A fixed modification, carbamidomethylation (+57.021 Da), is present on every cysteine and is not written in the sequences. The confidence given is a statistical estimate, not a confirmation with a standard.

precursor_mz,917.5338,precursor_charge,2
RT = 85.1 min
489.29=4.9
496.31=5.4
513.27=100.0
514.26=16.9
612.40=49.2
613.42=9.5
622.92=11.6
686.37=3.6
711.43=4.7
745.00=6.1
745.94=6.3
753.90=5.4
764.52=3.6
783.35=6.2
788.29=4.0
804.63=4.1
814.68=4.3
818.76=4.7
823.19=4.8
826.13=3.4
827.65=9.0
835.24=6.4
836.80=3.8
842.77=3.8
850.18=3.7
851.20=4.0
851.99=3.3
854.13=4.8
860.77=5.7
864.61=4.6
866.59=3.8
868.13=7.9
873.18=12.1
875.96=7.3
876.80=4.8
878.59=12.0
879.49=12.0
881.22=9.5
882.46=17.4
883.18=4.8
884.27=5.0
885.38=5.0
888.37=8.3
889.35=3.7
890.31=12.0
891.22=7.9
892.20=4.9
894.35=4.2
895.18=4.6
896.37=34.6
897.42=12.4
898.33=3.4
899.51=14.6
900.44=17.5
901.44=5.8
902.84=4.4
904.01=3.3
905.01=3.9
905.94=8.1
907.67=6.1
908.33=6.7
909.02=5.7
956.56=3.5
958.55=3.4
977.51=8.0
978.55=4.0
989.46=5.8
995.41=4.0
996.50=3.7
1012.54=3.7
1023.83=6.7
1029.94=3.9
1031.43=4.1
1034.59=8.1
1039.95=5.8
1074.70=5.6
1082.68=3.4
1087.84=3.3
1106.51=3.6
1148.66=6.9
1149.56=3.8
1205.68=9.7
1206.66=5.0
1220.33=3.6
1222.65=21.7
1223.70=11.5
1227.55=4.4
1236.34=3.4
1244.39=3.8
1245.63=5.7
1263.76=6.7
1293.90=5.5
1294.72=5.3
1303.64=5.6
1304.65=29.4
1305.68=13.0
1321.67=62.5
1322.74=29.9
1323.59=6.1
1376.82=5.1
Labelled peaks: y4 513.27, y5 612.40, y6 711.43, y9 1034.59, y10 1148.66, y11 1263.76, y12 1376.82, b6 686.37, b11 1222.65, b12 1321.67, b7-NH3 783.35, b8-NH3 896.37, b11-NH3 1205.68, b12-H2O 1303.64, b12-NH3 1304.65, y4 iso1 514.26, y5 iso1 613.42, b8-NH3 iso1 897.42, y10 iso1 1149.56, b11-NH3 iso1 1206.66, b11 iso1 1223.70, b12-NH3 iso1 1305.68, b12 iso1 1322.74
Top hit: VNMILDNLPLVVPIQR - 99%
Modified residues: none | Molecular formula: C83H144N22O22S | Calculated mass: 1833.0546 Da | Intensity explained: 50% | Neutral mass: 1833.053 Da

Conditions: Digestion protease: trypsin. The technique used to fragment the peptides was CID. Fragments were measured at unit resolution, so match them within 0.5 m/z.